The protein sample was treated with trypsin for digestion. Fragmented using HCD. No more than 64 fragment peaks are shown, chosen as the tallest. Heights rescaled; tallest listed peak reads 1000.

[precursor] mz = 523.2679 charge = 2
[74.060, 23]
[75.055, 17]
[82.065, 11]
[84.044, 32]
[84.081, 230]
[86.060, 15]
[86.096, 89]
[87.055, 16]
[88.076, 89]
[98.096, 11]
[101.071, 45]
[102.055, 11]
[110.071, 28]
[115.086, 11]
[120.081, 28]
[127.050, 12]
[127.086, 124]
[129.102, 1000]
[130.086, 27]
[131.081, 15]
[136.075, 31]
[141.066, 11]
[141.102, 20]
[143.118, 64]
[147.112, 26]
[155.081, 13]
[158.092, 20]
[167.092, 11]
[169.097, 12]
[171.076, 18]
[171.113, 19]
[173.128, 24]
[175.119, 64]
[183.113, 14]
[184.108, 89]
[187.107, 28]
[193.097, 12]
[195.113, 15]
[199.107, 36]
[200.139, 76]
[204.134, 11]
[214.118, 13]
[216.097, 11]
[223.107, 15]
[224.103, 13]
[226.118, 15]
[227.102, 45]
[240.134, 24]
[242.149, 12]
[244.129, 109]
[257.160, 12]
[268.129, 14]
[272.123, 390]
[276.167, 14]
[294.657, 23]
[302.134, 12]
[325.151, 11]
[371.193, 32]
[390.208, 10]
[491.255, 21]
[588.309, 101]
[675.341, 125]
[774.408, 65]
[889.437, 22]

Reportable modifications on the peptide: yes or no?
Yes, it has carbamidomethylation on the N-terminus.

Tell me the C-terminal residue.
Arginine (R).

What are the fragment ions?
| m/z | ion |
|---|---|
| 175.12 | y1 |
| 390.21 | y3 |
| 491.26 | y4 |
| 588.31 | y5 |
| 294.66 | y5²⁺ |
| 675.34 | y6 |
| 774.41 | y7 |
| 889.44 | y8 |
| 272.12 | b2 |
| 371.19 | b3 |
| 158.09 | y1-NH3 |
| 129.10 | a1 |
| 244.13 | a2 |
| 169.10 | int. VS-H2O |
| 171.11 | int. PT-CO |
| 187.11 | int. VS |
| 199.11 | int. PT |
| 216.10 | int. SQ |
| 302.13 | int. DVS |
| 74.06 | imm T |
| 84.04 | imm Q-NH3 |
| 101.07 | imm Q |

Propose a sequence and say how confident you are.
[+57.0215]-VDVSPTSQR
P(correct): 85%